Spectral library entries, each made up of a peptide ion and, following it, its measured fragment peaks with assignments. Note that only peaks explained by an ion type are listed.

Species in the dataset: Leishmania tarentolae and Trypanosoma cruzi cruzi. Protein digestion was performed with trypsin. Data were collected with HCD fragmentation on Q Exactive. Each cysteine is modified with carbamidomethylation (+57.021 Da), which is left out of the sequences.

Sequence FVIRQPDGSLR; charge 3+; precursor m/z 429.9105
101.071 | 3 = imm. Q / 112.087 | 3 = imm. R-NH3 / 120.081 | 100 = imm. F
157.109 | 2 = y1-H2O / 158.092 | 2 = y1-NH3 / 175.119 | 11 = y1
219.149 | 33 = a2 / 247.143 | 4 = b2 / 270.192 | 2 = y2-H2O
271.176 | 3 = y2-NH3 / 398.254 | 2 = internal-IRQ / 432.257 | 15 = y4
464.750 | 2 = y8(2+) / 512.780 | 1 = y9-NH3(2+) / 516.332 | 2 = b4
521.294 | 22 = y9(2+) / 547.282 | 3 = y5 / 570.827 | 8 = y10(2+)
627.358 | 4 = b5-NH3 / 772.395 | 3 = y7
How sure: almost certain

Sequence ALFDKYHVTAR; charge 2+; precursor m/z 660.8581
101.108 | 2 = imm. K / 110.071 | 9 = imm. H / 112.087 | 3 = imm. R-NH3
120.081 | 84 = imm. F / 129.112 | 3 = imm. R / 136.075 | 2 = imm. Y
157.134 | 100 = a2 / 158.093 | 3 = y1-NH3 / 173.092 | 2 = internal-TA
175.119 | 34 = y1 / 185.128 | 64 = b2 / 233.165 | 4 = internal-LF-CO
235.107 | 2 = internal-FD-CO / 237.134 | 2 = internal-HV / 244.129 | 19 = internal-DK
246.156 | 9 = y2 / 261.160 | 3 = internal-LF / 263.103 | 9 = internal-FD
292.168 | 6 = y5(2+) / 301.130 | 2 = internal-YH / 330.177 | 3 = y3-NH3
332.197 | 7 = b3 / 347.203 | 26 = y3 / 376.186 | 5 = internal-LFD
391.198 | 11 = internal-FDK / 400.199 | 2 = internal-YHV / 407.193 | 2 = internal-DKY
437.749 | 21 = y7(2+) / 446.272 | 35 = y4 / 447.224 | 9 = b4
495.262 | 15 = y8(2+) / 554.264 | 4 = internal-FDKY / 559.787 | 3 = y9-H2O(2+)
566.304 | 3 = y5-NH3 / 568.796 | 43 = y9(2+) / 575.318 | 3 = b5
583.331 | 79 = y5 / 625.337 | 12 = y10(2+) / 651.852 | 4 = parent-H2O(2+)
652.348 | 5 = parent-NH3(2+) / 710.384 | 4 = a6 / 720.376 | 6 = b6-H2O
729.364 | 3 = y6-NH3 / 738.383 | 11 = b6 / 746.394 | 96 = y6
857.456 | 2 = y7-NH3 / 874.490 | 36 = y7 / 946.512 | 2 = a8
974.506 | 6 = b8 / 989.516 | 46 = y8 / 1118.565 | 3 = y9-H2O
1136.585 | 39 = y9 / 1146.598 | 2 = b10
How sure: almost certain

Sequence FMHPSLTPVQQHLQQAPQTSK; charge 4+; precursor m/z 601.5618
169.134 | 49 = internal-PV-CO / 185.092 | 8 = internal-PS / 197.129 | 21 = internal-PV
216.134 | 4 = y2-H2O / 226.118 | 17 = internal-PQ / 228.135 | 4 = internal-VQ
234.145 | 17 = y2 / 235.120 | 18 = internal-HP / 251.121 | 15 = a2
257.124 | 7 = internal-QQ / 269.106 | 9 = internal-MH / 280.166 | 6 = internal-PSL-H2O
280.656 | 5 = y5(2+) / 298.176 | 6 = internal-PSL / 309.157 | 5 = internal-PQT-H2O
325.186 | 17 = internal-PVQ / 327.165 | 11 = internal-PQT / 335.193 | 33 = y3
394.185 | 5 = internal-QQH / 398.163 | 11 = b3-H2O / 399.223 | 7 = internal-PSLT
407.701 | 4 = b7(2+) / 416.175 | 96 = b3 / 435.236 | 6 = internal-HPSL
446.227 | 4 = y4-NH3 / 453.246 | 9 = internal-PVQQ / 463.251 | 5 = y4
507.268 | 9 = internal-QQHL / 542.293 | 12 = y5-H2O / 560.305 | 100 = y5
569.306 | 5 = y10(2+) / 582.245 | 11 = b5-H2O / 590.306 | 23 = internal-PVQQH
624.826 | 4 = y11-NH3(2+) / 631.340 | 30 = y6 / 685.349 | 16 = a6
688.355 | 12 = y12-H2O(2+) / 688.851 | 19 = y12-NH3(2+) / 695.334 | 27 = b6-H2O
697.357 | 8 = y12(2+) / 703.391 | 12 = internal-PVQQHL / 713.344 | 51 = b6
741.384 | 7 = y7-H2O / 742.375 | 11 = y7-NH3 / 746.900 | 10 = y13(2+)
759.400 | 18 = y7 / 786.400 | 11 = a7 / 795.424 | 30 = y14(2+)
796.382 | 42 = b7-H2O / 814.393 | 42 = b7 / 870.430 | 15 = y8-NH3
887.459 | 23 = y8 / 1000.542 | 22 = y9 / 1137.611 | 14 = y10
1265.659 | 7 = y11
How sure: almost certain

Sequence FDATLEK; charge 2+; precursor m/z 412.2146
84.045 | 4 = imm. E-H2O / 84.081 | 14 = imm. K-NH3 / 86.097 | 28 = imm. L/I
102.055 | 4 = imm. E / 120.081 | 100 = imm. F / 129.102 | 15 = y1-H2O
130.087 | 3 = y1-NH3 / 147.113 | 7 = y1 / 235.107 | 9 = a2
258.144 | 9 = y2-H2O / 263.102 | 8 = b2 / 270.111 | 3 = internal-DAT-H2O
276.156 | 7 = y2 / 288.119 | 3 = internal-DAT / 389.240 | 5 = y3
490.290 | 3 = y4 / 561.325 | 8 = y5 / 676.349 | 4 = y6
How sure: almost certain